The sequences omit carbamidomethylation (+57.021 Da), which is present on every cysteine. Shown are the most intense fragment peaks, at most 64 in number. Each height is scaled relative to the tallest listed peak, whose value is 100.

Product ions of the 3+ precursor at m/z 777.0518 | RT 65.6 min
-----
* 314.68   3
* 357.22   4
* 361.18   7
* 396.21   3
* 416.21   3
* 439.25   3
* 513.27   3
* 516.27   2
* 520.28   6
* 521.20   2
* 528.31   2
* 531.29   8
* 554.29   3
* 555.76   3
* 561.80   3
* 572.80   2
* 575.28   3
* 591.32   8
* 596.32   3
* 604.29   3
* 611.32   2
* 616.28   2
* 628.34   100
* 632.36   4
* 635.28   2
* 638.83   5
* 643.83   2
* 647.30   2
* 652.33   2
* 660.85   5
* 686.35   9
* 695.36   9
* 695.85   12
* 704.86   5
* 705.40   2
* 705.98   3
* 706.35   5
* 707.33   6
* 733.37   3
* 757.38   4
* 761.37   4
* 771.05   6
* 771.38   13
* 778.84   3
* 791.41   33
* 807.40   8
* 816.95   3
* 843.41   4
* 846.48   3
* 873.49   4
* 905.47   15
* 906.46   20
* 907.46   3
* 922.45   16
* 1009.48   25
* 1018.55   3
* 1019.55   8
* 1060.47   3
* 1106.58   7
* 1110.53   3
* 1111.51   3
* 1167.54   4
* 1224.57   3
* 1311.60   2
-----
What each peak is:
m/z 314.68: y6^2
m/z 357.22: b3
m/z 361.18: y3
m/z 396.21: y7^2
m/z 513.27: y5-H2O
m/z 520.28: b4
m/z 531.29: y5
m/z 555.76: y10^2
m/z 572.80: b11-H2O^2
m/z 575.28: y11-H2O^2
m/z 591.32: b5
m/z 611.32: y6-NH3
m/z 628.34: y6
m/z 647.30: y13-H2O^2
m/z 652.33: b13-NH3^2
m/z 660.85: b13^2
m/z 695.36: b14-H2O^2
m/z 695.85: b14-NH3^2
m/z 761.37: b15-NH3^2
m/z 771.05: p-H2O^3
m/z 771.38: p-NH3^3
m/z 791.41: y7
m/z 905.47: b8
m/z 922.45: y8
m/z 1009.48: y9
m/z 1018.55: b9
m/z 1110.53: y10
m/z 1167.54: y11
m/z 1224.57: y12
m/z 1311.60: y13
Candidate sequences:
1. KDLYANTVLSGGTSMYPGIADR (prob. 99%)
PTMs: none
Intensity explained: 68%
Cleavages seen: 14 of 21
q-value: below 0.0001
Precursor neutral mass: 2328.134 Da

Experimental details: Sample from Adineta vaga. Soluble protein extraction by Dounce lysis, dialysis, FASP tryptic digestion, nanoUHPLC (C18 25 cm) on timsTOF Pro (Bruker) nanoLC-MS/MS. Recorded for this sample: material: whole animal soluble protein extract. Proteins were cut into peptides with trypsin. The peptides were measured on timsTOF Pro.